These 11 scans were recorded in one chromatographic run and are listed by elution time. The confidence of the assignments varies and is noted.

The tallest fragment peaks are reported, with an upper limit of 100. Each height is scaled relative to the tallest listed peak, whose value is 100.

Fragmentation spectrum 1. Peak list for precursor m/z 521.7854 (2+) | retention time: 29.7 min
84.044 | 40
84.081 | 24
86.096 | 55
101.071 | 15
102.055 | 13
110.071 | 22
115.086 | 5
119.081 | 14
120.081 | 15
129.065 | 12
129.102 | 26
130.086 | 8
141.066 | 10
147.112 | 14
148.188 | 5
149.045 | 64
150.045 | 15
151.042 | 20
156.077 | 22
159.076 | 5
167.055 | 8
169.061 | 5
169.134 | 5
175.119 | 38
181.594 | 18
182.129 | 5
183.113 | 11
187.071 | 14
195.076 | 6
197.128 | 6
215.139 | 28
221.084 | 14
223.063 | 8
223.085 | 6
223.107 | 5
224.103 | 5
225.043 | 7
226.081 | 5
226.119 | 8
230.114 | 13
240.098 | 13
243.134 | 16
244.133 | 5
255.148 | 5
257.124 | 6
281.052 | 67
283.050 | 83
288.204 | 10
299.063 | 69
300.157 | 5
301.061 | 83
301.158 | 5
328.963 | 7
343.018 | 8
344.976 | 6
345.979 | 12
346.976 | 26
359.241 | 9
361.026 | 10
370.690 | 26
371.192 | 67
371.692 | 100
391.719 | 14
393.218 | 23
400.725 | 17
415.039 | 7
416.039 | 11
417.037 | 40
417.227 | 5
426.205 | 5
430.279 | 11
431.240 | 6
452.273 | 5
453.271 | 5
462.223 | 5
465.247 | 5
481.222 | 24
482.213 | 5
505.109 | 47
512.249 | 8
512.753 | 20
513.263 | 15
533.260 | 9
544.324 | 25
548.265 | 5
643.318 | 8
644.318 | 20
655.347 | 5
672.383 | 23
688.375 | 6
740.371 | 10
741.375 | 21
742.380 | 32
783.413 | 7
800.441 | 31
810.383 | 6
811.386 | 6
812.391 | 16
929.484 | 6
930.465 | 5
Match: LEQQNAALR
Probability correct: 99%
Not ruled out: none
Ions assigned: {"immonium E-H2O": 84.044, "immonium L/I": 86.096, "immonium Q": 101.071, "immonium E": 102.055, "y1": 175.119, "a2": 215.139, "b2": 243.134, "internal NAA": 257.124, "y2": 288.204, "y3": 359.241, "b3": 371.192, "y7(2+)": 400.725, "y4": 430.279, "y8(2+)": 465.247, "y5": 544.324, "y6-NH3": 655.347, "y6": 672.383, "y7-NH3": 783.413, "y7": 800.441, "y8": 929.484}

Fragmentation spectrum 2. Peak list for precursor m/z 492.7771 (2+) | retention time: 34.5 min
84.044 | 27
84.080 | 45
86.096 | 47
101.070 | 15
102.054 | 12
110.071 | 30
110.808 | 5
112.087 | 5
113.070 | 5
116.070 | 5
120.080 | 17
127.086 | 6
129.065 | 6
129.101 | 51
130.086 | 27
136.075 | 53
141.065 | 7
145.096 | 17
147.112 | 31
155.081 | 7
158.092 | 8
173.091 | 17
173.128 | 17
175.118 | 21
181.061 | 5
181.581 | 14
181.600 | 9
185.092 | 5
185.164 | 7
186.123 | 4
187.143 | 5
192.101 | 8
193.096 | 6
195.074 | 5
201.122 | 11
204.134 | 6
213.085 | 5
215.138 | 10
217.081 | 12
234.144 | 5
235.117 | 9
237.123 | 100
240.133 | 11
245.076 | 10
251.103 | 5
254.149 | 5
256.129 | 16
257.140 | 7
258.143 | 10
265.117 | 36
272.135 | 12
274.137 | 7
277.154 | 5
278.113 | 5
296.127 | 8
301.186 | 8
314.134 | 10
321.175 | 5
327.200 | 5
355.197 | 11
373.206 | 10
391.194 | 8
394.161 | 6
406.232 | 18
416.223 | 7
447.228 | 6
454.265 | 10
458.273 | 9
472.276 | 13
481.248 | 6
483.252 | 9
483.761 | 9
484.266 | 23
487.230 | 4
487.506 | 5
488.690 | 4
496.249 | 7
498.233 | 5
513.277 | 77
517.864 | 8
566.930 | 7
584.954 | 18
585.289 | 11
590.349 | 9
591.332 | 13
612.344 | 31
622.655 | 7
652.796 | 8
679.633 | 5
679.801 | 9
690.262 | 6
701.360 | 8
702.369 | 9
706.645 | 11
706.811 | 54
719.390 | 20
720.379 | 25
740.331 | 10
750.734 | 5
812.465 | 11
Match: TATVVPPSGR
Probability correct: 99%
Not ruled out: none
Ions assigned: {"immonium R-NH3": 112.087, "a2": 145.096, "b2-H2O": 155.081, "y1-NH3": 158.092, "b2": 173.091, "y1": 175.118, "b3-H2O": 256.129, "y5(2+)": 257.140, "b3": 274.137, "b4-H2O": 355.197, "b4": 373.206, "y4": 416.223, "b5-H2O": 454.265, "b5": 472.276, "prec-NH3(2+)": 484.266, "y5-NH3": 496.249, "y5": 513.277, "y6": 612.344, "y8": 812.465}

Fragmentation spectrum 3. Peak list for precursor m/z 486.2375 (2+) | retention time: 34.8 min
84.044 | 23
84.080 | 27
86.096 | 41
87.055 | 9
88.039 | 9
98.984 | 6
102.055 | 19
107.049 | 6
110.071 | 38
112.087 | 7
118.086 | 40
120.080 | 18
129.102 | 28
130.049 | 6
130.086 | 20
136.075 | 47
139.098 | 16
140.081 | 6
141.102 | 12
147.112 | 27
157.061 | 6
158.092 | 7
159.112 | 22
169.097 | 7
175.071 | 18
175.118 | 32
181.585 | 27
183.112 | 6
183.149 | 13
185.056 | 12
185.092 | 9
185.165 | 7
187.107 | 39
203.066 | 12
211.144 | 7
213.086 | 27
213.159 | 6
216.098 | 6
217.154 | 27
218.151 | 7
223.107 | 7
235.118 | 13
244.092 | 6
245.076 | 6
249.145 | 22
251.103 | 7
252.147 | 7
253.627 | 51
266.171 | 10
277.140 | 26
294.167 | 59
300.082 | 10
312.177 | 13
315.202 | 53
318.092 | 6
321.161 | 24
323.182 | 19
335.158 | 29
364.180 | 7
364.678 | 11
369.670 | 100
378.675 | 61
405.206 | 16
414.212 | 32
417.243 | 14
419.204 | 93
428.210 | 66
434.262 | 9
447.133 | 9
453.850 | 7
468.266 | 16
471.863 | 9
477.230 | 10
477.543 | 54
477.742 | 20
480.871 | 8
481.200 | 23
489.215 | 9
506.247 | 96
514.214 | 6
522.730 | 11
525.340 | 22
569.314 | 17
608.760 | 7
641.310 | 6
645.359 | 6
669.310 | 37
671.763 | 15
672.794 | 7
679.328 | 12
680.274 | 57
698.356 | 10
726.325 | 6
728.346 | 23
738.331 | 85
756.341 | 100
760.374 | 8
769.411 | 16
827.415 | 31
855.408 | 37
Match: DSDEPIPAK
Probability correct: 80%
Not ruled out: none
Ions assigned: {"immonium E-H2O": 84.044, "immonium K-NH3": 84.080, "immonium L/I": 86.096, "a1": 88.039, "immonium E": 102.055, "y1-H2O": 129.102, "y1-NH3": 130.086, "y1": 147.112, "a2": 175.071, "b2-H2O": 185.056, "b2": 203.066, "y2": 218.151, "b3-H2O": 300.082, "y3": 315.202, "b3": 318.092, "b4": 447.133, "prec-H2O(2+)": 477.230, "y5": 525.340, "y7": 769.411}

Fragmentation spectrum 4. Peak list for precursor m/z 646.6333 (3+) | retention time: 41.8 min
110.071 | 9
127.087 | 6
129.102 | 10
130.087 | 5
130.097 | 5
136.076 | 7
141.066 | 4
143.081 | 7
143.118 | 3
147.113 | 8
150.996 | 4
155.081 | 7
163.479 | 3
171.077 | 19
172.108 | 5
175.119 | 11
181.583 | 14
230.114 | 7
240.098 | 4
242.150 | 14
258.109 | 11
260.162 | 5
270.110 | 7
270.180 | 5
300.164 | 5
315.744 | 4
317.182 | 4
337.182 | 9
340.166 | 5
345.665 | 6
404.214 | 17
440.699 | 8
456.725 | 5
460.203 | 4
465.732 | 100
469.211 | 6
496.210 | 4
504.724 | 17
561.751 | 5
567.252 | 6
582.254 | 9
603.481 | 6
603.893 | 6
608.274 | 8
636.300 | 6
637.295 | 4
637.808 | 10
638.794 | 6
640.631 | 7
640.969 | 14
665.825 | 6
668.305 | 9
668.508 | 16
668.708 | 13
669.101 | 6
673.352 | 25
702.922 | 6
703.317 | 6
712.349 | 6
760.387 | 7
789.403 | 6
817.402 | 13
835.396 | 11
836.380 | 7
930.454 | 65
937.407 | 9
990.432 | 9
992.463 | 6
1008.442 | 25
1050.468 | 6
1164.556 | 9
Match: DGPP(ox)GPAGNTGAP(ox)GSP(ox)GVSGP(ox)K
Probability correct: 65%
Not ruled out: none
Ions assigned: {"internal GP-CO": 127.087, "y1-H2O": 129.102, "y1-NH3": 130.087, "internal P(ox)G-CO": 143.081, "y1": 147.113, "internal GP": 155.081, "internal P(ox)G": 171.077, "internal TGA": 230.114, "internal P(ox)GS-H2O": 240.098, "y2-H2O": 242.150, "internal P(ox)GS": 258.109, "y2": 260.162, "b3": 270.110, "y3": 317.182, "y7(2+)": 337.182, "y4": 404.214, "y10-H2O(2+)": 456.725, "y10(2+)": 465.732, "b7": 608.274, "y14(2+)": 637.295, "prec-H2O(3+)": 640.631, "prec-NH3(3+)": 640.969, "y15(2+)": 665.825, "y7": 673.352, "y8": 760.387, "y9": 817.402, "y10": 930.454, "b11": 937.407, "b12-H2O": 990.432, "b12": 1008.442}

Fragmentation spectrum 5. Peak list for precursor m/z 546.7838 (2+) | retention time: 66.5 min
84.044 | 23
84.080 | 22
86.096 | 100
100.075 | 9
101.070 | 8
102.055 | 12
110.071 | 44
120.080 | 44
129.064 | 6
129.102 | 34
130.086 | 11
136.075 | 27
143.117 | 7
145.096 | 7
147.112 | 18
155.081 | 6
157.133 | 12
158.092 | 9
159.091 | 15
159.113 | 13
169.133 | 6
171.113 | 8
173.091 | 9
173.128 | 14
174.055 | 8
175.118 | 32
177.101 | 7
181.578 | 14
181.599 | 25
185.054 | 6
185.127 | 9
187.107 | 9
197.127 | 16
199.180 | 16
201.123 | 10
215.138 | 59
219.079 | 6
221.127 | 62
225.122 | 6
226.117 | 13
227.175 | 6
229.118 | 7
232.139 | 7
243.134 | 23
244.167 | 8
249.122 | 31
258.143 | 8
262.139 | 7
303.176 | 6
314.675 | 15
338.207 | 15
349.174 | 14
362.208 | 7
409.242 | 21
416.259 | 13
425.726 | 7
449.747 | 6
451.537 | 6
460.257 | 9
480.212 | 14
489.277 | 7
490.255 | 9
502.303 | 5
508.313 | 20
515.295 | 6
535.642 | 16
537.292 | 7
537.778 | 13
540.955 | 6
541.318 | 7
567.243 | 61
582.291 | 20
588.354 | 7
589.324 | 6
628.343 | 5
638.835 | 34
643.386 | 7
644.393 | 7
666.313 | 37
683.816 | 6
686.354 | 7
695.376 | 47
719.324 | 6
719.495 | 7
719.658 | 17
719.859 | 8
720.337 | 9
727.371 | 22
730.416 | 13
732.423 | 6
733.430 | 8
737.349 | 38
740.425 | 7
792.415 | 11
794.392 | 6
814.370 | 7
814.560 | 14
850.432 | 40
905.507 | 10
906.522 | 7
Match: EILAVSMSDK
Probability correct: 99%
Not ruled out: none
Ions assigned: {"immonium E-H2O": 84.044, "immonium K-NH3": 84.080, "immonium L/I": 86.096, "a1": 102.055, "y1-H2O": 129.102, "y1-NH3": 130.086, "y1": 147.112, "a2": 215.138, "b2-H2O": 225.122, "b2": 243.134, "internal AVS": 258.143, "y2": 262.139, "b3-H2O": 338.207, "y3": 349.174, "b4-H2O": 409.242, "y4": 480.212, "b5-H2O": 508.313, "prec-H2O(2+)": 537.778, "y5": 567.243, "y6": 666.313, "y7": 737.349, "y8": 850.432}

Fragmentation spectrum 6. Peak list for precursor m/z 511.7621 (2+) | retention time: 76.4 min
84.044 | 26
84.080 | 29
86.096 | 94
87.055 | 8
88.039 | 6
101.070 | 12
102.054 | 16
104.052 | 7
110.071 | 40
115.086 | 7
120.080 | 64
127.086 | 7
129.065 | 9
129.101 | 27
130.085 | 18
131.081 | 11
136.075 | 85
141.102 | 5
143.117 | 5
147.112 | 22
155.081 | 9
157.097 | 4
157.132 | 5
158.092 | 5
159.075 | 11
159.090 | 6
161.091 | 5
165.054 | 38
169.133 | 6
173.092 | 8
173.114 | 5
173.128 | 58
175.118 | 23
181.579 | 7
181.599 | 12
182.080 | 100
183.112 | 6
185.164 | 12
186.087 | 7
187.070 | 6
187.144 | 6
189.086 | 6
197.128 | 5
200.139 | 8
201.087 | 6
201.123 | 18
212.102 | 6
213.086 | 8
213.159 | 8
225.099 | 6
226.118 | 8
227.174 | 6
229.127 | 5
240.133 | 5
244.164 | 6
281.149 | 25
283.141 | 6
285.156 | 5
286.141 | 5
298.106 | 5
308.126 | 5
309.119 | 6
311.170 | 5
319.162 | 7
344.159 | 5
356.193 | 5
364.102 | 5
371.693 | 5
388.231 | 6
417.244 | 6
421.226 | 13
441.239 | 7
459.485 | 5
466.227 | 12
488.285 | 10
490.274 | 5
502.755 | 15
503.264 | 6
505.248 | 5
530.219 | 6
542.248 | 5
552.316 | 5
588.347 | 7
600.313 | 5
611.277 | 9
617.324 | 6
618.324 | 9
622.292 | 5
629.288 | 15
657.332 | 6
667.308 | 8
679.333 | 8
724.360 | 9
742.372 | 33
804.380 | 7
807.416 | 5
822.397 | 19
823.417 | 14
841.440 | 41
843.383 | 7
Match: SAGQGEVLVY
Probability correct: 99%
Not ruled out: none
Ions assigned: {"immonium E-H2O": 84.044, "immonium L/I": 86.096, "immonium Q": 101.070, "immonium E": 102.054, "a2": 131.081, "immonium Y": 136.075, "b2": 159.075, "y1": 182.080, "y2": 281.149, "internal GEV": 286.141, "b4": 344.159, "prec-H2O(2+)": 502.755, "b6": 530.219, "b7-H2O": 611.277, "b7": 629.288, "b8-H2O": 724.360, "b8": 742.372, "y7": 807.416, "b9": 841.440}

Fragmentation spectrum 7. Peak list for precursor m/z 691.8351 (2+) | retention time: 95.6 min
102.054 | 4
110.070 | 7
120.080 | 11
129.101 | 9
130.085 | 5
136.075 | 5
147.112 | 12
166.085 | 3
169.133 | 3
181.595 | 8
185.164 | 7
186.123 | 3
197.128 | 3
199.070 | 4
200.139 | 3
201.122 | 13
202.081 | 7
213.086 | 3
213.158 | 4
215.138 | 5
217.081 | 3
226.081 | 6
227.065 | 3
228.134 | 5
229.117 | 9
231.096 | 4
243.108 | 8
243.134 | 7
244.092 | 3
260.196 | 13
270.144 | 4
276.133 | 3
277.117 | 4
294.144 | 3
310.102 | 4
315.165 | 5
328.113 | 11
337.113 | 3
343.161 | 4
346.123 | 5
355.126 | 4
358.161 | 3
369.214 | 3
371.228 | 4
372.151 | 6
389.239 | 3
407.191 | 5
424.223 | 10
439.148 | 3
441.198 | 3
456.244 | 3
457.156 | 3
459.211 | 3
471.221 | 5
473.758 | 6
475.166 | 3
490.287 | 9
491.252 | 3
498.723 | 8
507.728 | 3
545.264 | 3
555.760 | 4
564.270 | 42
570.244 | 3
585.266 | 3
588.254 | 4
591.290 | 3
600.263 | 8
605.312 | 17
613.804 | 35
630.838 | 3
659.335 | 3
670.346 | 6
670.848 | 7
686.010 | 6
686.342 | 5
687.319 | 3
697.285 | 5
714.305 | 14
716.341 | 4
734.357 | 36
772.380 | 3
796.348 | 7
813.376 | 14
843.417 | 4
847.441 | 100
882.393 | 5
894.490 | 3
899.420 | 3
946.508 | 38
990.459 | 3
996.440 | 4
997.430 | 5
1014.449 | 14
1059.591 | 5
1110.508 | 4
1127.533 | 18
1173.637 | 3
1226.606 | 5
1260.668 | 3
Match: IGTDGTQVAM(ox)VQF
Probability correct: 75%
Not ruled out: none
Ions assigned: {"immonium F": 120.080, "y1": 166.085, "y2-H2O": 276.133, "y2-NH3": 277.117, "y2": 294.144, "b8": 772.380, "b9": 843.417, "b10": 990.459}

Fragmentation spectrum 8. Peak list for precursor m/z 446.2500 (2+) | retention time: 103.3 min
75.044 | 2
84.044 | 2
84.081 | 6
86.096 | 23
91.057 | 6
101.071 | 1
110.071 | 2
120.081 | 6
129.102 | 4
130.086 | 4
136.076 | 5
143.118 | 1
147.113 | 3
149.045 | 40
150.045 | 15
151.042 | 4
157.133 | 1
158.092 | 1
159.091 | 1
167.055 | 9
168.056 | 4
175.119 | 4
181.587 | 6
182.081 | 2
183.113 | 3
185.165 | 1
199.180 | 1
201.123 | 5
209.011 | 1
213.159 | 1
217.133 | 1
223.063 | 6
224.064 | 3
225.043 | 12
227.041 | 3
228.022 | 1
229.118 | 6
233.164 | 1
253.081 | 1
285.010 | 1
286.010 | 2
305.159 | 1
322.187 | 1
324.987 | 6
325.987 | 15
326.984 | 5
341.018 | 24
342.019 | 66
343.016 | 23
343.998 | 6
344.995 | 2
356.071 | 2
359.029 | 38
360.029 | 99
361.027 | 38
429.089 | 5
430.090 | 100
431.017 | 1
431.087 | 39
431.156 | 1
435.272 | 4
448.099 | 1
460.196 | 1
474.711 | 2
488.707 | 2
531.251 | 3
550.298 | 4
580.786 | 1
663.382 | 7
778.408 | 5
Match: LDLDLFR
Probability correct: 90%
Not ruled out: none
Ions assigned: {"immonium L/I": 86.096, "immonium F": 120.081, "y1-NH3": 158.092, "y1": 175.119, "a2": 201.123, "b2": 229.118, "y2-NH3": 305.159, "y2": 322.187, "y3": 435.272, "y4": 550.298, "y5": 663.382, "y6": 778.408}

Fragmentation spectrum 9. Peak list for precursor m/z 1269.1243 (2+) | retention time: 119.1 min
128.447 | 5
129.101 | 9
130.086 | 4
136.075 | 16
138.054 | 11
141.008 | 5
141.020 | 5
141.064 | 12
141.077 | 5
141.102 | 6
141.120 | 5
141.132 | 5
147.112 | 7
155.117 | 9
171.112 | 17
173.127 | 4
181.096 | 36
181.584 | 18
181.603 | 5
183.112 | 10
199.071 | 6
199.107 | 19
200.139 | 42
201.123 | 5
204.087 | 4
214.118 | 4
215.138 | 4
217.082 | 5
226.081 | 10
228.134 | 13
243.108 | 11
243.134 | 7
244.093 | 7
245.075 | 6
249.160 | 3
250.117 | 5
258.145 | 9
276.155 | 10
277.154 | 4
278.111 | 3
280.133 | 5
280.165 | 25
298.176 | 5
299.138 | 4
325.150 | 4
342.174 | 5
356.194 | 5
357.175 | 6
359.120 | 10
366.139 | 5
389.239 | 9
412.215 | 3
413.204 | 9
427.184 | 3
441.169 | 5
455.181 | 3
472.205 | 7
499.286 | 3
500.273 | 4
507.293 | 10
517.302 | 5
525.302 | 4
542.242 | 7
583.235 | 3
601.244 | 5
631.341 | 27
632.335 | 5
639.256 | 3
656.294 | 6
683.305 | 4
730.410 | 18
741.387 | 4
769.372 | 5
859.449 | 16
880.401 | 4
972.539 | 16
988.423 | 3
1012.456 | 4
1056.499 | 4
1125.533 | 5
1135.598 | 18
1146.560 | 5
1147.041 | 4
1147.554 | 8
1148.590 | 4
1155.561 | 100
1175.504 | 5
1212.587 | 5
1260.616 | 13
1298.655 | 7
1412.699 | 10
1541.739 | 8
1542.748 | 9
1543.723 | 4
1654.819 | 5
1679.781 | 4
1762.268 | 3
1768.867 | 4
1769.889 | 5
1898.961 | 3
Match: NIPTVN(deam)ENLENYYLEVNQLEK
Probability correct: 95%
Not ruled out: none
Ions assigned: {"y1-H2O": 129.101, "y1-NH3": 130.086, "immonium Y": 136.075, "y1": 147.112, "internal PT-CO": 171.112, "internal TV-CO": 173.127, "internal PT-H2O": 181.096, "internal TV-H2O": 183.112, "internal PT": 199.107, "a2": 200.139, "internal TV": 201.123, "internal VN": 214.118, "internal LE-CO": 215.138, "internal N(deam)E-CO": 217.082, "internal EN-H2O": 226.081, "b2": 228.134, "internal NQ": 243.108, "internal LE": 243.134, "internal EN": 244.093, "internal N(deam)E": 245.075, "internal YL-CO": 249.160, "internal NY-CO": 250.117, "y2-H2O": 258.145, "y2": 276.155, "internal YL": 277.154, "internal NY": 278.111, "internal PTV-H2O": 280.165, "internal PTV": 298.176, "internal VNQ": 342.174, "internal NQL": 356.194, "internal ENL": 357.175, "internal N(deam)EN": 359.120, "y3": 389.239, "internal PTVN(deam)": 413.204, "internal N(deam)ENL": 472.205, "y4-H2O": 499.286, "y4-NH3": 500.273, "b5-H2O": 507.293, "y4": 517.302, "b5": 525.302, "internal PTVN(deam)E": 542.242, "y5": 631.341, "y6": 730.410, "b7": 769.372, "y7": 859.449, "y8": 972.539, "y17(2+)": 1056.499, "b10": 1125.533, "y9": 1135.598, "y19-H2O(2+)": 1146.560, "y19-NH3(2+)": 1147.041, "y19(2+)": 1155.561, "prec-NH3(2+)": 1260.616, "y10": 1298.655, "y11": 1412.699, "y12": 1541.739, "y12+i": 1542.748, "y13": 1654.819, "y14": 1768.867}

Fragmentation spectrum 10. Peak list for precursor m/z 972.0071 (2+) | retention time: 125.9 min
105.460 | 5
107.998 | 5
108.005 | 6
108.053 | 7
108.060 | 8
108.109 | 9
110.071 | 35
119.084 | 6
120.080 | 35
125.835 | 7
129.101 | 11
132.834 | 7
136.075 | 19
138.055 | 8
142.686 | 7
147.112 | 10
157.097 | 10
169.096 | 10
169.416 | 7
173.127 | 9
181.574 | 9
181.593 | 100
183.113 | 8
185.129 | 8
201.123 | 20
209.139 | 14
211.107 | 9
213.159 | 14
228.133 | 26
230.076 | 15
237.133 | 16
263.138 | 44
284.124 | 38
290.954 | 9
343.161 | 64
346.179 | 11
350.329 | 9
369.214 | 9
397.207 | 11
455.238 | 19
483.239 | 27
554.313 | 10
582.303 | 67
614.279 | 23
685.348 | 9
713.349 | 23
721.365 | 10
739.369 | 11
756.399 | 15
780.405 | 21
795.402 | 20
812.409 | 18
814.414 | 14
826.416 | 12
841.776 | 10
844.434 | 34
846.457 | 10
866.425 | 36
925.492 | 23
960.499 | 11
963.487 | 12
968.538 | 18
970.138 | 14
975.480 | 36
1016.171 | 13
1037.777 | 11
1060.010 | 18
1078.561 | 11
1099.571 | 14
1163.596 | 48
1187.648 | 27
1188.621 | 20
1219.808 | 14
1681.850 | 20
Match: LNDLNSVLVMPTFHVPF
Probability correct: 80%
Not ruled out: none
Ions assigned: {"immonium H": 110.071, "immonium F": 120.080, "b2-NH3": 211.107, "b2": 228.133, "y2": 263.138, "b3": 343.161, "internal PTFHV": 582.303, "b7-NH3": 739.369, "b7": 756.399, "y7-H2O": 826.416, "y7": 844.434, "prec-NH3(2+)": 963.487, "b9": 968.538, "y8": 975.480, "b10": 1099.571}

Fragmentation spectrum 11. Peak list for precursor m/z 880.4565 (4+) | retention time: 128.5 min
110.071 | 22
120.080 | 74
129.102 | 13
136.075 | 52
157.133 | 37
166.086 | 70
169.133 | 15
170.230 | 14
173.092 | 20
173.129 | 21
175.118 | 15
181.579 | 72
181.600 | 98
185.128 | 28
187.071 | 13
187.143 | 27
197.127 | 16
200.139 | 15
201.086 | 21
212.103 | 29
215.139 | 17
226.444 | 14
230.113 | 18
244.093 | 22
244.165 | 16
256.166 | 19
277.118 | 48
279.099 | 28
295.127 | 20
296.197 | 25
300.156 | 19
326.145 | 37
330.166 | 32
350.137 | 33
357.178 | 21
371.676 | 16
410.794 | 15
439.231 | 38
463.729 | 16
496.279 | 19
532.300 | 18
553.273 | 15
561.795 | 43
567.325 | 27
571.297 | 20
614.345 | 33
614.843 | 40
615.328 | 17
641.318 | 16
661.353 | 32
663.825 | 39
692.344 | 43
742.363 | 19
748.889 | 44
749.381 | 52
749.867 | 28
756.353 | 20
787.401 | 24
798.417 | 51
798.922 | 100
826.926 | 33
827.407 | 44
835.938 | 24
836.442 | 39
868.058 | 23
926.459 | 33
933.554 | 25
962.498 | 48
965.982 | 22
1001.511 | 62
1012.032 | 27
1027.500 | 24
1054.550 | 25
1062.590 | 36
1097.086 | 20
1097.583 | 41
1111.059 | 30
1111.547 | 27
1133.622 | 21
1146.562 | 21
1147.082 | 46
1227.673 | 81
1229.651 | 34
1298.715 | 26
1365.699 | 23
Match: AIAANEADAVTLDAGLVYDAYLAPNNLKPVVAEF
Probability correct: 90%
Not ruled out: none
Ions assigned: {"immonium F": 120.080, "immonium Y": 136.075, "a2": 157.133, "y1": 166.086, "b2": 185.128, "internal DAG": 244.093, "b3": 256.166, "y2-H2O": 277.118, "y2": 295.127, "internal PVV": 296.197, "internal LDA": 300.156, "internal PNN": 326.145, "internal TLD": 330.166, "internal YDA": 350.137, "internal ADAV": 357.178, "internal PNNL": 439.231, "internal PVVAE": 496.279, "internal PNNLK": 567.325, "y11(2+)": 614.345, "y11(2+)+i": 614.843, "b7": 641.318, "y6": 661.353, "b8": 756.353, "b10": 926.459, "y17(2+)": 962.498, "y18(2+)": 1012.032, "b11": 1027.500, "y20(2+)": 1097.086, "y20(2+)+i": 1097.583, "y11": 1227.673, "y12": 1298.715}

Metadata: Species: Homo sapiens. Digestion enzyme: trypsin. Mass spectrometer: Orbitrap Eclipse. Fragmentation method: HCD.